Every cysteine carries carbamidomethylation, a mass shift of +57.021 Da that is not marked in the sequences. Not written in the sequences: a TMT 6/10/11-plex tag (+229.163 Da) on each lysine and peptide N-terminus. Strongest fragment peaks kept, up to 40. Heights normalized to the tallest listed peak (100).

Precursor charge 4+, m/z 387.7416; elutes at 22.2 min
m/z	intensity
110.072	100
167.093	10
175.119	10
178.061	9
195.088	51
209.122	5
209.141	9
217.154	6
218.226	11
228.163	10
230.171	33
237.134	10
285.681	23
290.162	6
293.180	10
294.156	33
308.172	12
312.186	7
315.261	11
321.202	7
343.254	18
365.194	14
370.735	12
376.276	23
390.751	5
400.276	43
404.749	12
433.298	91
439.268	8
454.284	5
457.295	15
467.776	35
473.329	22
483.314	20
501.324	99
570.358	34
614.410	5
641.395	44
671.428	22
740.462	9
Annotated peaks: y1 +K 376.276; y2 +G 433.298; y2^2 217.154; y3 +H 570.358; y3^2 285.681; y4 +A 641.395; y4^2 321.202; y5 +V 740.462; y5^2 370.735; y6^2 +H 439.268; y6^3 293.180; y7^2 +G 467.776; y7^3 312.186; b1 +I 343.254; b2 +G 400.276; b3 +T 501.324; b4 +I 614.410; b5 +G 671.428; b6^2 +H 404.749; b7^2 +V 454.284; b3-18 483.314; a1 315.261; a3 473.329; int GH-28 167.093; int GH 195.088; int HV-28 209.141; int HV 237.134; int GHV 294.156; int IGH 308.172; int GHVA 365.194; imm. H 110.072; intact tag 230.171
Candidates:
  IGTIGHVAHGK	near certain
Mods: only the fixed ones; Chemical formula: C64[13C]8H120N18[15N]2O17; Calculated mass: 1546.9349 Da; Intensity explained: 92%; Backbone bonds with an ion: 10 of 10; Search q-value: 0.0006; Specificity: one end was not made by the enzyme

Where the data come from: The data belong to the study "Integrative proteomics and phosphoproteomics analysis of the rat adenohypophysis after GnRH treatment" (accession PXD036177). The sample material stems from Rattus norvegicus. The sample: material: adenohypophysis; multiplexed conditions: negative control and GnRH (gonadorelin) treated. The protease here was trypsin. Instrument = Q Exactive HF; fragmentation = HCD.